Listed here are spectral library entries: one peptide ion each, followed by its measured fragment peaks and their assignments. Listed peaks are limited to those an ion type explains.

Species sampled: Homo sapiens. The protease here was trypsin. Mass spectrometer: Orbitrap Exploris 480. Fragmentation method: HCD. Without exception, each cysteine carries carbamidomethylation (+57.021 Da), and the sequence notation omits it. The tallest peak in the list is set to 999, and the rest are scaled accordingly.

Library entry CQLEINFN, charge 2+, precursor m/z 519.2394
<peaks>
120.080 (999) (Imm-F),
133.042 (137) (a(1)),
133.060 (596) (y(1)),
272.067 (70) (b(2)-NH3),
280.127 (118) (y(2)),
289.096 (320) (b(2)),
402.178 (164) (b(3)),
531.222 (265) (b(4)),
644.310 (69) (b(5))
</peaks>
Match probability: 99%